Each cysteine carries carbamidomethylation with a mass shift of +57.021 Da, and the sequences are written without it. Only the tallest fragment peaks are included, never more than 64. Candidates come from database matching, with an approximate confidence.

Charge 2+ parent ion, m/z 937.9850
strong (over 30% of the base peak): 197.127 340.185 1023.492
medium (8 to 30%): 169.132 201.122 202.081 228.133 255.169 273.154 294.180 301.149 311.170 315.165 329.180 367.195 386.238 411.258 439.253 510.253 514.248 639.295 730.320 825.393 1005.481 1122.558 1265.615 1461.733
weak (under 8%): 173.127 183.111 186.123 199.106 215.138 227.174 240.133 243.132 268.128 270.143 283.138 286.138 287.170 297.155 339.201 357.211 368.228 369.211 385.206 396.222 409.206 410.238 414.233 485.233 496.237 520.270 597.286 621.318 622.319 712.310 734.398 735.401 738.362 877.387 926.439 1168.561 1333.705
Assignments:
- 173.13: a2
- 183.11: b2-H2O
- 201.12: b2
- 202.08: int(SGG)
- 240.13: b3-H2O
- 268.13: int(PTS-H2O)
- 286.14: int(PTS)
- 287.17: a4
- 294.18: y2
- 297.16: b4-H2O
- 301.15: int(SGGV)
- 311.17: int(GGVP)
- 315.17: b4
- 340.19: int(PVE[+14.0157])
- 385.21: int(VPTS)
- 386.24: a5
- 396.22: b5-H2O
- 409.21: y3
- 414.23: b5
- 439.25: int(VPVE[+14.0157])
- 510.25: y4
- 514.25: int(PTSVE)
- 639.30: y5
- 735.40: b8-H2O
- 738.36: y6
- 825.39: y7
- 926.44: y8
- 1005.48: y9-H2O
- 1023.49: y9
- 1122.56: y10
- 1265.62: y11
- 1461.73: y13
Peptide call: LSGGVPVE[+14.0157]VPTSVETDFK (highly likely, 90%)
Monoisotopic mass: 1873.9673 Da
Intensity explained: 64%
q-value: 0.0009
Precursor neutral mass: 1873.955 Da
Order not fixed by the main ion series: L1-S2, P6-V7, F17-K18

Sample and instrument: Material from Flavobacterium johnsoniae UW101 was analysed. The sample: strain: UW101; material: soluble fraction; extract: SDS-PAGE gel bands, trypsin digest. Digest: trypsin. Acquired on Orbitrap Fusion Lumos.